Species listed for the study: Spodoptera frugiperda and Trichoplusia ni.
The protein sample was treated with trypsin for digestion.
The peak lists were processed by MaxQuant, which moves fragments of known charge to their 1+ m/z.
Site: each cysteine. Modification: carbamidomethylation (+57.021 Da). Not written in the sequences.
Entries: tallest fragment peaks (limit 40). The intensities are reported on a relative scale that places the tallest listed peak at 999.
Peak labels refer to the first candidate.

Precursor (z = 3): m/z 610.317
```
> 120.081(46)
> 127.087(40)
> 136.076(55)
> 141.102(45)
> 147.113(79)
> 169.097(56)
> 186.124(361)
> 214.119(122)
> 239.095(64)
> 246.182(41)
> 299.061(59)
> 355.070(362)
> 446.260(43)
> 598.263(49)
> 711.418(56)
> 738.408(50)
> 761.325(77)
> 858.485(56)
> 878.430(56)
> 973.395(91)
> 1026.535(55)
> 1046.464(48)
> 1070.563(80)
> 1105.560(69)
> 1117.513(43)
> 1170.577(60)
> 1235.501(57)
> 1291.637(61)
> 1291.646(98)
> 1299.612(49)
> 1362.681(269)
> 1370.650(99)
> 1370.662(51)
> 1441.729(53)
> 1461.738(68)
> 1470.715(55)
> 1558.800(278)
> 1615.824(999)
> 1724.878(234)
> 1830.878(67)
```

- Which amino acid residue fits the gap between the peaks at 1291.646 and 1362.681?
  With a residue mass of 71.037, alanine (A) matches the gap of 71.035.

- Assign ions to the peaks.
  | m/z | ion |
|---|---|
| 147.113 | y1 +K |
| 246.182 | y2 +V |
| 446.260 | y4 +EA |
| 878.430 | y8 |
| 1105.560 | y10 +AR |
| 1291.646 | y11 +W |
| 1362.681 | y12 +A |
| 1461.738 | y13 +V |
| 1558.800 | y14 +P |
| 1615.824 | y15 +G |
| 214.119 | b2 +NV |
| 186.124 | a2 |
| 136.076 | immonium Y |

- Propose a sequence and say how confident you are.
  NVGPVAWARPGYDEAVK (secure)

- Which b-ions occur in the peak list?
  b2.

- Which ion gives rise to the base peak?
  At m/z 1615.824 the ion is y15, which denotes the last 15 residues (GPVAWARPGYDEAVK), charge 1+.

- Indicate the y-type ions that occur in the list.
  y1, y2, y4, y8, y10, y11, y12, y13, y14 and y15.

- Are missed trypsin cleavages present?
  None.